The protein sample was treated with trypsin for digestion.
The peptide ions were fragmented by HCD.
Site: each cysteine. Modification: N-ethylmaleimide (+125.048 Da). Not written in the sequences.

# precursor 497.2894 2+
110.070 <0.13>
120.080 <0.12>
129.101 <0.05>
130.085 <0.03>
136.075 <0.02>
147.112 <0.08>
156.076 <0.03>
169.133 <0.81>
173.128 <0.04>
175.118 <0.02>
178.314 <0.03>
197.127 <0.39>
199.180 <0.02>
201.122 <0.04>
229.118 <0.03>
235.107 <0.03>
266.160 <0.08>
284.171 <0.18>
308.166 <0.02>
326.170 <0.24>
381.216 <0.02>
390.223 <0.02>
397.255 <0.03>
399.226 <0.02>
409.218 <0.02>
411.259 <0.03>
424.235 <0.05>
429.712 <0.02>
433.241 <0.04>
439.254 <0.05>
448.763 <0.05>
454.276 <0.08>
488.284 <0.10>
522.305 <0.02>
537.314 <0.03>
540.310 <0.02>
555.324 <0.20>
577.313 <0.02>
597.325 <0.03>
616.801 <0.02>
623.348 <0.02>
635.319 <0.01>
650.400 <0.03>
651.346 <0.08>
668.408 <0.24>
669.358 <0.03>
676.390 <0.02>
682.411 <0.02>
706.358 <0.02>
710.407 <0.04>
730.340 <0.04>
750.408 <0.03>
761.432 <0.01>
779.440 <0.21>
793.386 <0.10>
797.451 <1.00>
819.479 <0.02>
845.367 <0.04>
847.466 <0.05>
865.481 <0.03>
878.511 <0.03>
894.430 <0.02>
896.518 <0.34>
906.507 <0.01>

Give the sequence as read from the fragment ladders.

The uncharged mass of the precursor at m/z 497.2894 (2+) is 992.564 Da.

y ions read from the C-terminal end; the starting point is water plus a proton (19.018):
y1 147.112: +128.094 = K
y2 284.171: +137.059 = H
y3 397.255: +113.084 = L/I
y4 454.276: +57.021 = G
y5 555.324: +101.048 = T
y6 668.408: +113.084 = L/I
y7 797.451: +129.043 = E
y8 896.518: +99.067 = V
Intact peptide (MH+) less the final y ion: 97.05 = P

The b ions, taken from the N-terminus, build up from a proton (1.007):
b2 197.127: +196.120 = a mass that would fit P + V
b3 326.170: +129.043 = E
b4 439.254: +113.084 = L/I
b6 597.325: +158.071 = a mass that would fit A + S, or G + T
b7 710.407: +113.082 = L/I
b8 847.466: +137.059 = H
Mass difference, last b ion to MH+ minus H2O: 128.09 = K

The matched sequence, PVEITGLHK, has a theoretical mass of 992.565 Da. The steps do not tell L from I, so the letters chosen there are not shown by the ladders.

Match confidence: almost certain
Fragment ions: 110.070 is imm(H), 129.101 is y1-18, 130.085 is y1-17, 147.112 is y1, 169.133 is a2, 197.127 is b2, 201.122 is int VE-28, 229.118 is int VE, 266.160 is y2-18, 284.171 is y2, 326.170 is b3, 390.223 is y7-18^2+, 397.255 is y3, 399.226 is y7^2+, 409.218 is int TGLH, 411.259 is a4, 424.235 is b8^2+, 439.254 is b4, 448.763 is y8^2+, 454.276 is y4, 488.284 is parent-18^2+, 537.314 is y5-18, 555.324 is y5, 597.325 is b6, 650.400 is y6-18, 668.408 is y6, 682.411 is a7, 710.407 is b7, 779.440 is y7-18, 797.451 is y7, 847.466 is b8, 878.511 is y8-18, 896.518 is y8